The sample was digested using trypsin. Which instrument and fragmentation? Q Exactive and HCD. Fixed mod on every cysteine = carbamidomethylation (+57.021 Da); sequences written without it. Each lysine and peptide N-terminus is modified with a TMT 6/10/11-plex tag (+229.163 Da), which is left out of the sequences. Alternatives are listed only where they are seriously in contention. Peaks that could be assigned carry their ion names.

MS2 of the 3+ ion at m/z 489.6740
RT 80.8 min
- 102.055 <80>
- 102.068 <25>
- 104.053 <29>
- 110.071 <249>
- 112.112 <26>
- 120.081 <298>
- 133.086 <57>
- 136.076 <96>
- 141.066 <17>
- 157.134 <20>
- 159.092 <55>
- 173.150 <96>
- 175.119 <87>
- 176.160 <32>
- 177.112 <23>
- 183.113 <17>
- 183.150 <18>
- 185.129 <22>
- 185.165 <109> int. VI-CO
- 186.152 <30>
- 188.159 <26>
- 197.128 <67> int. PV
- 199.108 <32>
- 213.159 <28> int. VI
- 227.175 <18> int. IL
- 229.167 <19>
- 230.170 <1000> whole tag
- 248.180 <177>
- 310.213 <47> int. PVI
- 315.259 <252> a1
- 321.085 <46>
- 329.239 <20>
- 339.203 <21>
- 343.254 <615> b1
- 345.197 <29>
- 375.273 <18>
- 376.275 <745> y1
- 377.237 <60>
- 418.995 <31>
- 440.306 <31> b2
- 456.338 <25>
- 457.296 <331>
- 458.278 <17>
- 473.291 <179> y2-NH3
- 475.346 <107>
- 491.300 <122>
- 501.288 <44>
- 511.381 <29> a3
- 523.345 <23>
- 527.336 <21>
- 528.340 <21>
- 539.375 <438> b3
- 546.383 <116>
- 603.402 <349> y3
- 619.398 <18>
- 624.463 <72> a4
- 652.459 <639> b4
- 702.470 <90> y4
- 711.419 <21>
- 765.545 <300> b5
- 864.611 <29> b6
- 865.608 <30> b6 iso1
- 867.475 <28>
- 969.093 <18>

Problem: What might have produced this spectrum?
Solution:
  IPVILVINK (0.99)